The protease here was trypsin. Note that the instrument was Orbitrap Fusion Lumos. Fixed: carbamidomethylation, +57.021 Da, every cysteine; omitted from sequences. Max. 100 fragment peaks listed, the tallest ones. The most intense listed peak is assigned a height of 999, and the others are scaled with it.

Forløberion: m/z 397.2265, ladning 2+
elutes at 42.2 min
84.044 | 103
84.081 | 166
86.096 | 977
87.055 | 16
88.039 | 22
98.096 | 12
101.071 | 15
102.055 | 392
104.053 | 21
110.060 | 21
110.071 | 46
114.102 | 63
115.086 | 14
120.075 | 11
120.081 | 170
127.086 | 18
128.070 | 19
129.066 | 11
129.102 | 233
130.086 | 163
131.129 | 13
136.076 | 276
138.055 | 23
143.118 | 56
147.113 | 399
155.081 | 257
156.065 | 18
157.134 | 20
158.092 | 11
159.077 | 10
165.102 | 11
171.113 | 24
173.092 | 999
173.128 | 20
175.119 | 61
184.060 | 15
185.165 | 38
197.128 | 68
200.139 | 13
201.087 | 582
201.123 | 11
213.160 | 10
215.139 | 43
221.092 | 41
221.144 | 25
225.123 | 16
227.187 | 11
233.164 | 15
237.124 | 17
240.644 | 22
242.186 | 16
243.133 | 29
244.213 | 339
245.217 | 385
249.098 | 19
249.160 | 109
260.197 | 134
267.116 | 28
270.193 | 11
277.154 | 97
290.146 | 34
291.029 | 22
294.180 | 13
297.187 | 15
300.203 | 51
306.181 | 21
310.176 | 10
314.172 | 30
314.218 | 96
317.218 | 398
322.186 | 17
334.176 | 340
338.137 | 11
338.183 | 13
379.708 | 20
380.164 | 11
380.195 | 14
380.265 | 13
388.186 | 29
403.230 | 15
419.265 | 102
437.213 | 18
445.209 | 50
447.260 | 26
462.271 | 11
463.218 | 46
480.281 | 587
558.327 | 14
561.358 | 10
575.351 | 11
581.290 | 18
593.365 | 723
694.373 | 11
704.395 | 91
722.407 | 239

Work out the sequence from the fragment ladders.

The neutral mass calculated from the precursor m/z 397.2265 and charge 2+ is 792.438 Da.

The y series goes from the C-terminus, and its starting value is water plus a proton (19.018):
y1 147.113: +128.095 = K
y2 260.197: +113.084 = L/I
y3 317.218: +57.021 = G
y4 480.281: +163.063 = Y
y5 593.365: +113.084 = L/I
y6 722.407: +129.042 = E
Subtracting the last y ion from MH+: 71.04 = A

b ladder as read from the N-terminus, with a proton (1.007) as the base:
b2 201.087: +200.080 = a mass that would fit A + E
b3 314.172: +113.085 = L/I

Peptide: AEIYGIK | calculated mass: 792.438 Da. The ladders do not distinguish L from I.

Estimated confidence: 99%
Matched peaks: 173.09 (a2); 86.10 (imm(L/I)); 593.37 (y5); 480.28 (y4); 201.09 (b2); 147.11 (y1); 317.22 (y3); 102.06 (imm(E)); 334.18 (int(IYG)); 136.08 (imm(Y)); 722.41 (y6); 129.10 (y1-H2O); 84.08 (imm(K-NH3)); 130.09 (y1-NH3); 260.20 (y2); 249.16 (int(IY-CO)); 84.04 (imm(E-H2O)); 277.15 (int(IY)); 704.40 (y6-H2O); 143.12 (int(GI-CO)); 463.22 (int(EIYG)); 215.14 (int(EI-CO)); 221.09 (int(YG)); 314.17 (b3); 243.13 (int(EI)); 447.26 (int(IYGI)); 171.11 (int(GI)); 240.64 (y4++); 225.12 (int(EI-H2O)); 242.19 (y2-H2O); 297.19 (y5++); 462.27 (y4-H2O)